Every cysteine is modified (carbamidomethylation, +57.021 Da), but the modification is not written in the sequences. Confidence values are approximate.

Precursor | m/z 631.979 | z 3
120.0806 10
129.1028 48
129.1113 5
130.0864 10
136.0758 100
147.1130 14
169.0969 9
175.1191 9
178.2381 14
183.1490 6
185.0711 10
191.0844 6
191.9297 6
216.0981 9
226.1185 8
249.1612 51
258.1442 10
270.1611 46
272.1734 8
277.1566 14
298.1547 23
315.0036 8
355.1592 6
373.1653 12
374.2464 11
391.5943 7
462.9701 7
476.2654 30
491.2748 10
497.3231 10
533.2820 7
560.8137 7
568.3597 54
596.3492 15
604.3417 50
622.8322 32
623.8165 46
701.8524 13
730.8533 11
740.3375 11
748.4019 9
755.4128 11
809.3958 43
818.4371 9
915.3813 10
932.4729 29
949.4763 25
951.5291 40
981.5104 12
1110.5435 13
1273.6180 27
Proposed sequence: YLTDKYEYDVTEARK
Probability correct: 0.99
PTMs: none
Formula: C85H128N20O29
Cleavages seen: 8 of 14
Annotated peaks: 136.0758 imm Y | 249.1612 a2 | 604.3417 y5 | 129.1028 y1-H2O | 809.3958 y13^2+ | 1273.6180 y10 | 277.1566 b2 | 147.1130 y1 | 1110.5435 y9 | 981.5104 y8 | 374.2464 y3 | 130.0864 y1-NH3 | 818.4371 y7

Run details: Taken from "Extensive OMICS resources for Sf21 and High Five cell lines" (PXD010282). The study covers Spodoptera frugiperda and Trichoplusia ni. Digest: trypsin. Peaks come from MaxQuant's processed lists, in which most multiply charged fragments are given as 1+.